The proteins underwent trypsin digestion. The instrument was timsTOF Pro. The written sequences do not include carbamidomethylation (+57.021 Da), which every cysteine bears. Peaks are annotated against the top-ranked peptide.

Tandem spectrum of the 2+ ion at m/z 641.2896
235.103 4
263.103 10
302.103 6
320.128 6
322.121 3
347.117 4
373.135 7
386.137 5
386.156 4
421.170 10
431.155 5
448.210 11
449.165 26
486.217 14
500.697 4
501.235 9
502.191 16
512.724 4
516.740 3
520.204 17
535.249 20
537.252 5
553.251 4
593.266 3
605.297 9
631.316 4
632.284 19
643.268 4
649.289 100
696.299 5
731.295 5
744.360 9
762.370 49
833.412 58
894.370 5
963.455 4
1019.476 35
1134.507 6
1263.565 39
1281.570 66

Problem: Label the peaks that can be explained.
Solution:
ion	m/z
y4	448.210
y5 +S	535.249
y6 +N	649.289
y7 +I	762.370
y8 +A	833.412
y10 +GE	1019.476
y11 +D	1134.507
b2 +FD	263.103
b3 +G	320.128
b4 +E	449.165
b5 +A	520.204
y7-H2O	744.360
y10-H2O^2	501.235
b4-H2O	431.155
b5-H2O	502.191
a2	235.103
a4	421.170
p-H2O^2	632.284
p	1281.570
int(DGEA)	373.135

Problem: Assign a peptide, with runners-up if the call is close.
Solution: FDGEAINSSEGR - confident